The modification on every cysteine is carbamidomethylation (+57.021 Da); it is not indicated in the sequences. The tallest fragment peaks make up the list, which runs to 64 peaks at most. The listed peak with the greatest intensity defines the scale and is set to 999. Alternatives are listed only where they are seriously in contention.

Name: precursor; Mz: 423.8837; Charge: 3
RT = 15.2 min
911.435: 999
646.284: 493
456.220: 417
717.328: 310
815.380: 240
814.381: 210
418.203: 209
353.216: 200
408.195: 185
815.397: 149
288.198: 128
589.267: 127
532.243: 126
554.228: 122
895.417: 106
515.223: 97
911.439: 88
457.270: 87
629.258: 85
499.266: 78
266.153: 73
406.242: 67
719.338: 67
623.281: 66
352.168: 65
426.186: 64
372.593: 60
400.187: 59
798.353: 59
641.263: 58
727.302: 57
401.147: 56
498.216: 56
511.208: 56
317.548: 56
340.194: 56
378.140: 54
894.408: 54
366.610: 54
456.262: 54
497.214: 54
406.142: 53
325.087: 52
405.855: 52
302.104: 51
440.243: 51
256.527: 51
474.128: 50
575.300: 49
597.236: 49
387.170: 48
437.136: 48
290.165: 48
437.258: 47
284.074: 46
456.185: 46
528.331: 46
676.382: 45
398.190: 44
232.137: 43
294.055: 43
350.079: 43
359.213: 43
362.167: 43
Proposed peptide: MVKPPAGGNEGGR (prob. 0.99)
Molecular formula: C52H88N18O17S; Calculated mass: 1268.6296 Da; Precursor error: -0.2 ppm; Explained intensity: 49%; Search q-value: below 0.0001; Protein's organism: Caulobacter vibrioides; Residues whose order the peaks leave open: M1-K3, E10-G11, G12-R13
Fragment assignments: y2 at 232.137, b3 at 359.213, y4-H2O at 400.187, y4 at 418.203, y10++ at 456.220, b4 at 456.262, y5-NH3 at 515.223, y5 at 532.243, y6 at 589.267, y7-NH3 at 629.258, y7 at 646.284, y8 at 717.328, y9 at 814.381, y10-NH3 at 894.408, y10 at 911.435

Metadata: The sample derives from Caulobacter vibrioides NA1000. Sample details: strain: NA1000; material: whole cells. Digestion: trypsin. Instrument of acquisition: timsTOF Pro.